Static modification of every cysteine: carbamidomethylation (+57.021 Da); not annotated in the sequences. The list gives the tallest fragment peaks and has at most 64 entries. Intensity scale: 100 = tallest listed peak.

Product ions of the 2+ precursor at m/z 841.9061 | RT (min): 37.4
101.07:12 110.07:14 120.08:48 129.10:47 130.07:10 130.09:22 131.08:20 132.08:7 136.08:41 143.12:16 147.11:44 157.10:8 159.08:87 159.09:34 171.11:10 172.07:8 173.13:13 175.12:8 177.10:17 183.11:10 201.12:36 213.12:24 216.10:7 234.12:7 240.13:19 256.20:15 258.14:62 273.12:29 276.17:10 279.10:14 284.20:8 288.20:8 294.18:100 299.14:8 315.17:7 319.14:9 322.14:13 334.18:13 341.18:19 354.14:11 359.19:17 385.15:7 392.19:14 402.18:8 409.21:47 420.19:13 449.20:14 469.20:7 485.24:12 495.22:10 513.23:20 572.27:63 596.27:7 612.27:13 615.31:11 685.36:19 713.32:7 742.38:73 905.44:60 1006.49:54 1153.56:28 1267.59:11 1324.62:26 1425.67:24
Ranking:
- TGVTGNFTYGLYDFK - 99%
Modifications: none | Molecular formula: C79H111N17O24 | Calculated monoisotopic mass: 1681.7988 Da | Precursor mass error: -0.7 ppm | Bond coverage: 13 of 14 | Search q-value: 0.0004 | From protein: TonB-dependent receptor (A1507_01005, A0A177NBJ1) | Location: 191-205 | Order not shown by the fragments: T1-G2
Annotated peaks: 120.08 is imm(F), 129.10 is y1-H2O, 130.09 is y1-NH3, 131.08 is a2, 136.08 is imm(Y), 143.12 is GL-CO internal, 147.11 is y1, 157.10 is GV internal, 159.08 is b2, 171.11 is GL internal, 172.07 is GN internal, 173.13 is VT-CO internal, 183.11 is VT-H2O internal, 201.12 is VT internal, 240.13 is b3-H2O, 258.14 is b3, 273.12 is TGN internal, 276.17 is y2-H2O, 279.10 is YD internal, 294.18 is y2, 315.17 is GVTG internal, 319.14 is GNF internal, 322.14 is TYG internal, 334.18 is YGL internal, 341.18 is b4-H2O, 359.19 is b4, 409.21 is y3, 420.19 is TGNF internal, 449.20 is GLYD internal, 513.23 is b6-NH3, 572.27 is y4, 685.36 is y5, 742.38 is y6, 905.44 is y7, 1006.49 is y8, 1153.56 is y9, 1267.59 is y10, 1324.62 is y11, 1425.67 is y12

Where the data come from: organism=Methylomonas sp. Proteolysis was carried out with trypsin. Spectra from Q Exactive Plus, fragmentation method HCD.